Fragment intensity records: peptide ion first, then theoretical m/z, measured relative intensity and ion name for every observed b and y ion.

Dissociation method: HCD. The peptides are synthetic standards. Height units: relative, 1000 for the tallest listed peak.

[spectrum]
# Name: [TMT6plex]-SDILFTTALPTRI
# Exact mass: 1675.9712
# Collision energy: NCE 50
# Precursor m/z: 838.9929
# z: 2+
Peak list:
x = 288.20; i = 30; assignment = y2 / x = 317.20; i = 110; assignment = b1
x = 432.23; i = 1000; assignment = b2 / x = 486.30; i = 80; assignment = y4
x = 545.31; i = 370; assignment = b3 / x = 599.39; i = 10; assignment = y5
x = 658.40; i = 350; assignment = b4 / x = 805.47; i = 80; assignment = b5
x = 906.51; i = 30; assignment = b6 / x = 1019.59; i = 10; assignment = y9
x = 1132.67; i = 20; assignment = y10

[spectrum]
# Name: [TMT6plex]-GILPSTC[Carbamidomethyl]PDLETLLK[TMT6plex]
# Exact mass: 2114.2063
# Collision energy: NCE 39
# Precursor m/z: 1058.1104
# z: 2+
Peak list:
x = 287.19; i = 330; assignment = b1 / x = 376.28; i = 430; assignment = y1
x = 400.28; i = 1000; assignment = b2 / x = 489.36; i = 260; assignment = y2
x = 513.36; i = 910; assignment = b3 / x = 579.35; i = 10; assignment = y8++
x = 602.44; i = 140; assignment = y3 / x = 610.41; i = 30; assignment = b4
x = 697.44; i = 90; assignment = b5 / x = 703.49; i = 210; assignment = y4
x = 798.49; i = 90; assignment = b6 / x = 801.93; i = 30; assignment = y12++
x = 832.53; i = 110; assignment = y5 / x = 945.62; i = 160; assignment = y6
x = 958.52; i = 140; assignment = b7 / x = 1060.65; i = 10; assignment = y7
x = 1157.70; i = 220; assignment = y8 / x = 1170.60; i = 120; assignment = b9
x = 1283.69; i = 20; assignment = b10 / x = 1317.73; i = 60; assignment = y9
x = 1412.73; i = 40; assignment = b11 / x = 1418.78; i = 30; assignment = y10
x = 1505.81; i = 20; assignment = y11 / x = 1513.78; i = 20; assignment = b12
x = 1602.86; i = 150; assignment = y12 / x = 1626.86; i = 20; assignment = b13

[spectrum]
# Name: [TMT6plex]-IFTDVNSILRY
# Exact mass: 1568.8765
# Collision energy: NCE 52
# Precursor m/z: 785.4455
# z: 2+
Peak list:
x = 182.08; i = 20; assignment = y1 / x = 338.18; i = 60; assignment = y2
x = 343.25; i = 440; assignment = b1 / x = 451.27; i = 20; assignment = y3
x = 490.32; i = 220; assignment = b2 / x = 564.35; i = 20; assignment = y4
x = 591.37; i = 100; assignment = b3 / x = 651.38; i = 20; assignment = y5
x = 706.40; i = 1000; assignment = b4 / x = 765.43; i = 20; assignment = y6
x = 805.47; i = 120; assignment = b5 / x = 864.49; i = 50; assignment = y7
x = 919.51; i = 80; assignment = b6 / x = 979.52; i = 20; assignment = y8
x = 1006.54; i = 20; assignment = b7

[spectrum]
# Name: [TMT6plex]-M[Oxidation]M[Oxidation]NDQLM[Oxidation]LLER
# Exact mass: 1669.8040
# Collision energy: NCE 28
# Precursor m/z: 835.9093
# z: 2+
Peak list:
x = 175.12; i = 1000; assignment = y1 / x = 304.16; i = 145; assignment = y2
x = 377.21; i = 377; assignment = b1 / x = 417.25; i = 116; assignment = y3
x = 524.24; i = 87; assignment = b2 / x = 530.33; i = 145; assignment = y4
x = 677.37; i = 130; assignment = y5 / x = 753.31; i = 493; assignment = b4
x = 881.37; i = 116; assignment = b5 / x = 918.51; i = 753; assignment = y7
x = 994.45; i = 101; assignment = b6 / x = 1147.58; i = 87; assignment = y9
x = 1294.61; i = 116; assignment = y10